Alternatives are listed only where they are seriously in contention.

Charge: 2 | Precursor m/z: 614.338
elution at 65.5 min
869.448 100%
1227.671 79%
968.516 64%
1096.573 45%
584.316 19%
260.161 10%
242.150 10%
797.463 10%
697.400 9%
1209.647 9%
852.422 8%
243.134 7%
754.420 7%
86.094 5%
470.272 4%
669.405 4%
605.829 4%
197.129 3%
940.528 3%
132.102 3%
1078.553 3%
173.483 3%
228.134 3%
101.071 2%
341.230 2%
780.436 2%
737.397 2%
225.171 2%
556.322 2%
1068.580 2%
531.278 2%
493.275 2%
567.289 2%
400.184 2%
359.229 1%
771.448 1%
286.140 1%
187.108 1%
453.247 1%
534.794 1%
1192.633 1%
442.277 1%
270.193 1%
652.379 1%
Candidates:
* RIAENLGDVQI (confidence 0.99)
Mods: none; Molecular formula: C52H90N16O18; Monoisotopic mass: 1226.6619 Da; Intensity explained: 90%; Cleavages seen: 9 of 10; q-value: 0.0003; Protein match: Mitochondrial disaggregase (CLPB, Q9H078); Organism: Homo sapiens; Measured neutral mass: 1226.661 Da; Order not shown by the fragments: R1-I2
Labelled peaks: b8 869.448, parent 1227.671, b9 968.516, b10 1096.573, b5 584.316, y2 260.161, y2-18 242.150, b6 697.400, b8-17 852.422, y2-17 243.134, b7 754.420, L/I immonium 86.094, b4 470.272, a6 669.405, parent-17^2+ 605.829, y1 132.102, int. NL 228.134, Q immonium 101.071, b3 341.230, b7-17 737.397, a5 556.322, a10 1068.580, y5 531.278, b5-17 567.289, int. NLGD 400.184, y3 359.229, int. LGD 286.140, b4-17 453.247, a4 442.277, b2 270.193

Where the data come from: The material is from Homo sapiens. Experimental condition: run type: fraction series; strain: SK-N-MC expressing HLA-A*02:01; material: cells; health: Ewing sarcoma; treatment: untreated; extract: HLA class I peptides (bb7.2 immunoprecipitation); fraction: 1. A protease was not used on the sample before the peptides were measured. Instrument used: Orbitrap Fusion.